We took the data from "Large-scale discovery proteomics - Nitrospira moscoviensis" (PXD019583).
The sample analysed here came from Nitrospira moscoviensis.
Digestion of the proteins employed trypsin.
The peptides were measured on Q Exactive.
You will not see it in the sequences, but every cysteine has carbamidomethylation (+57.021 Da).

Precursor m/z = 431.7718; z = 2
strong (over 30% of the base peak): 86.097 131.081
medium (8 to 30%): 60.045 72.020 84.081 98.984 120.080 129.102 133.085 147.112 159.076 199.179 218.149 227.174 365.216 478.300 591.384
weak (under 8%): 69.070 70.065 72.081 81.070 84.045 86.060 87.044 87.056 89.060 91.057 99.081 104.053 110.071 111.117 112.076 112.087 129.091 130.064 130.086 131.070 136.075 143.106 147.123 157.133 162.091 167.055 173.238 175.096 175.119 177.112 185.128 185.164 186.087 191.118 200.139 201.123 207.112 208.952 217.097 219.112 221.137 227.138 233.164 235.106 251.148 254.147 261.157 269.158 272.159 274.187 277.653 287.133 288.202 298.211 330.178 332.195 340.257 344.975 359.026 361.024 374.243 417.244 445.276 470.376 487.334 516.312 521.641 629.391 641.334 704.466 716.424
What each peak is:
147.112	y1
218.149	y2
365.216	y3
478.300	y4
591.384	y5
704.466	y6
159.076	b2
272.159	b3
716.424	b7
129.102	y1-18
130.086	y1-17
200.139	y2-18
201.123	y2-17
254.147	b3-18
60.045	a1
131.081	a2
157.133	int AL-28
185.128	int AL
191.118	int FA-28
199.179	int LI-28
219.112	int FA
227.174	int LI
233.164	int IF-28
261.157	int IF
298.211	int ALI
332.195	int IFA
340.257	int LII
374.243	int IIF
445.276	int IIFA
84.081	imm. K-17
86.097	imm. L/I
120.080	imm. F
Best candidate: SALIIFAK [very high, 99%]
Share of listed intensity explained: 72%
Bond coverage: 6 of 7
Protein: Glycosyltransferase (NITMOv2_4084, A0A0K2GIN6)